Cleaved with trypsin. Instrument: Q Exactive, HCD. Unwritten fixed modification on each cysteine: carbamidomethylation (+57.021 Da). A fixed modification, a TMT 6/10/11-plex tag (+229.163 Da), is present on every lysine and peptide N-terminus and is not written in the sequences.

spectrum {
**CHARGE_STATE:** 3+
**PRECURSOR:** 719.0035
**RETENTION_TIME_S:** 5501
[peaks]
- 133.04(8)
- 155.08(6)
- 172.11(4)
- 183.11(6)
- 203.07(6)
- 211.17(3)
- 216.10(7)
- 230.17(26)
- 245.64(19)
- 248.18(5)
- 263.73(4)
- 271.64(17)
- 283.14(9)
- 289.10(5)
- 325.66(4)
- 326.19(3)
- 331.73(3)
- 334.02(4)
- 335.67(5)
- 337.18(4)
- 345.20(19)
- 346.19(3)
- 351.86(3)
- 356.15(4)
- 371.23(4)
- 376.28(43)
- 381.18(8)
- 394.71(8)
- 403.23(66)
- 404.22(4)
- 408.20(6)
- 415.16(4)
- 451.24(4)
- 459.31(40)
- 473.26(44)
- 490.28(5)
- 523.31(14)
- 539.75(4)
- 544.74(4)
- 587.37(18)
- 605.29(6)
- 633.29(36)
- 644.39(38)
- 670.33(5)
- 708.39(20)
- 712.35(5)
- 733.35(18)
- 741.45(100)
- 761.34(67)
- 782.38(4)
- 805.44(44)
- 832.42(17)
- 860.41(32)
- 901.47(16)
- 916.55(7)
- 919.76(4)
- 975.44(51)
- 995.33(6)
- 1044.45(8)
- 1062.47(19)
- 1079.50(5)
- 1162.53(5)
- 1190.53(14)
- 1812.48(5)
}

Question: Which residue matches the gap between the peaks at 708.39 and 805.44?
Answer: Gap 97.05: proline (P), residue mass 97.05.

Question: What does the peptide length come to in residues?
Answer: Length: 14 residues.

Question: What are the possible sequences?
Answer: DQCQVDSQCPGQM(+15.99)K
Est. probability: 99%
Competing matches: none found

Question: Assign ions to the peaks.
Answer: 741.45 (y5-CH4SO), 761.34 (b4), 403.23 (y5++), 975.44 (b6), 473.26 (b2), 805.44 (y5), 376.28 (y1), 459.31 (y2-CH4SO), 644.39 (y4-CH4SO), 633.29 (b3), 860.41 (b5), 230.17 (cleaved tag), 708.39 (y4), 1062.47 (b7), 345.20 (b1), 587.37 (y3-CH4SO), 733.35 (a4), 832.42 (a5), 901.47 (y6-CH4SO), 523.31 (y2), 1190.53 (b8), 283.14 (int PGQ), 133.04 (immonium C(cam)), 394.71 (y5-NH3++), 1044.45 (b7-H2O), 216.10 (int SQ), 605.29 (a3), 155.08 (int PG), 203.07 (int DS), 1162.53 (a8), 289.10 (int QC), 371.23 (y5-CH4SO++), 346.19 (y4-NH3++), 326.19 (y3++)

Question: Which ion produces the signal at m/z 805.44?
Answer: The peak at m/z 805.44 belongs to y5, i.e. the last 5 residues (PGQMK), charge 1+.

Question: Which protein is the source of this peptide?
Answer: WAP four-disulfide core domain protein 2 (WFDC2, Q14508), residues 95 to 108.

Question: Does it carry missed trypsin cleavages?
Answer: Missed sites: 0.